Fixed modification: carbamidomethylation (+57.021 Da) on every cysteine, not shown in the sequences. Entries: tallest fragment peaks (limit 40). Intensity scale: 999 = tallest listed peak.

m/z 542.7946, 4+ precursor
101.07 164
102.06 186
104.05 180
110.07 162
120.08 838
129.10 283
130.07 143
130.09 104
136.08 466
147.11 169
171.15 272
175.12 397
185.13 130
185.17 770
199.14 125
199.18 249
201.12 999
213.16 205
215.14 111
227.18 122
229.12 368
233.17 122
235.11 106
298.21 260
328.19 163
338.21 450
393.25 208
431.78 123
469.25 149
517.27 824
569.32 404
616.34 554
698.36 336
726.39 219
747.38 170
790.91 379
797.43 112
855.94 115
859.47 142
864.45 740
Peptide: VLDIFEQRLEQVESGLHR
Match confidence: 0.99
Mods: none | Error: +4.9 ppm | Share of listed intensity explained: 55% | From protein: Rho guanine nucleotide exchange factor 40 (ARHGEF40, Q8TER5) | Species: Homo sapiens | Measured neutral mass: 2167.149 Da | Order taken from the database: V1-L2, Q7-Q11, S14-H17
Peak identities: immonium Q = 101.07, immonium E = 102.06, immonium H = 110.07, immonium F = 120.08, y1 = 175.12, a2 = 185.17, LD-CO internal = 201.12, b2 = 213.16, LD internal = 229.12, b3 = 328.19, y5 = 569.32, y6 = 698.36, y12++ = 726.39, y13++ = 790.91, y7 = 797.43, y14-NH3++ = 855.94, y14++ = 864.45

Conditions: The origin of the sample is Homo sapiens. Sample details: material: cell line; strain: TOV112D. Protease for the digest: trypsin. The fragments were produced by HCD.